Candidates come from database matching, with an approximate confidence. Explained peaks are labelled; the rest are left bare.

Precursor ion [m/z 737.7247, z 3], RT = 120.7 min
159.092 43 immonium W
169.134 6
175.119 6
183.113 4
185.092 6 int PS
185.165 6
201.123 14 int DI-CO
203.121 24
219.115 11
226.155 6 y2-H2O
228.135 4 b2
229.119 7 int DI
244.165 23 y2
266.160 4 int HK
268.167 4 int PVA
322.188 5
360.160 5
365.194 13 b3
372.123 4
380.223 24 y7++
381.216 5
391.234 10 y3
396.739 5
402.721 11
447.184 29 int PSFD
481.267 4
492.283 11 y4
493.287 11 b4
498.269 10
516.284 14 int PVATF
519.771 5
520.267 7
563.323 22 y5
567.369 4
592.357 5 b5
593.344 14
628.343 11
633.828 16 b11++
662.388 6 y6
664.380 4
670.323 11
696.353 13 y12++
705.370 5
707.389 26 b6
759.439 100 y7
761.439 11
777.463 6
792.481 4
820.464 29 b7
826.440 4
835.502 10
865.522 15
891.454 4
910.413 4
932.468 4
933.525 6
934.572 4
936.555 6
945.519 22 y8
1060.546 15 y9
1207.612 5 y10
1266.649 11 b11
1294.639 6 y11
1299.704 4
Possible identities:
- (carb)-AIHKVDIPSFDWPVATFPK (confidence 85%)
- another sequence or form (confidence 15%)
Modifications: carbamylation on the N-terminus | Calculated monoisotopic mass: 2210.1524 Da | Protein: (S)-3-amino-2-methylpropionate transaminase (NEMVEDRAFT_v1g227385, A7SPT6) | Protein's organism: Nematostella vectensis | Precursor neutral mass: 2210.152 Da | Order not shown by the fragments: A1-I2, P18-K19

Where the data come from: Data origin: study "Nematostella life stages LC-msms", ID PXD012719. The analysed material came from Nematostella vectensis. Digestion protease: trypsin. Fragment spectra were generated by HCD and measured on Q Exactive.